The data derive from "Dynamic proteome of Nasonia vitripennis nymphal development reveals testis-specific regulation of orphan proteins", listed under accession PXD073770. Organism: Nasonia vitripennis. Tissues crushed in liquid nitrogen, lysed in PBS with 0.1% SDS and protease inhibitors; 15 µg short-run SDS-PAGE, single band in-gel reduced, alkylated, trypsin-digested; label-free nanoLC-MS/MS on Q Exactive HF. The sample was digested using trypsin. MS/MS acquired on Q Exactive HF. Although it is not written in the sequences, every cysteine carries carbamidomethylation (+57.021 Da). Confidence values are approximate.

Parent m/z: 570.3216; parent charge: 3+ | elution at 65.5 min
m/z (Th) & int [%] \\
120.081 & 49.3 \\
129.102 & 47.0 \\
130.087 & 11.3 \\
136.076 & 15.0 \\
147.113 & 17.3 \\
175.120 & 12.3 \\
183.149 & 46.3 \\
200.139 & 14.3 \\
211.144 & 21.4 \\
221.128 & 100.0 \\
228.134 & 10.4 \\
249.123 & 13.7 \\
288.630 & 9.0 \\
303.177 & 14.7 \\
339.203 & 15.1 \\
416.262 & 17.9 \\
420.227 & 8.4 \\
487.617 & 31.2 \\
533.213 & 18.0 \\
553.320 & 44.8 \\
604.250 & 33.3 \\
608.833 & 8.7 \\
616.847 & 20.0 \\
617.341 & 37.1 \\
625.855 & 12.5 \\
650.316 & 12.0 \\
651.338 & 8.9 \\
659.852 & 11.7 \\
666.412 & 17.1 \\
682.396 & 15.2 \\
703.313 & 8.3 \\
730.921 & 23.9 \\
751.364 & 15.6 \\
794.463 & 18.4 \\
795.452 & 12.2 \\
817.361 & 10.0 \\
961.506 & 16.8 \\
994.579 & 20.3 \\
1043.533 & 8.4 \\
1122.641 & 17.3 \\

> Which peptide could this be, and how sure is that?
TFPLQQSLQIHIQR (very strong)

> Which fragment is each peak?
221.13 is a2, 120.08 is immonium F, 183.15 is int PL-CO, 553.32 is y4, 617.34 is y10-NH3²⁺, 487.62 is y12³⁺, 730.92 is y12²⁺, 211.14 is int PL, 994.58 is y8, 616.85 is y10-H2O²⁺, 794.46 is y6, 416.26 is y3, 1122.64 is y9, 666.41 is y5, 682.40 is y11²⁺, 339.20 is int PLQ, 303.18 is y2, 249.12 is b2, 625.86 is y10²⁺, 175.12 is y1, 795.45 is y13-H2O²⁺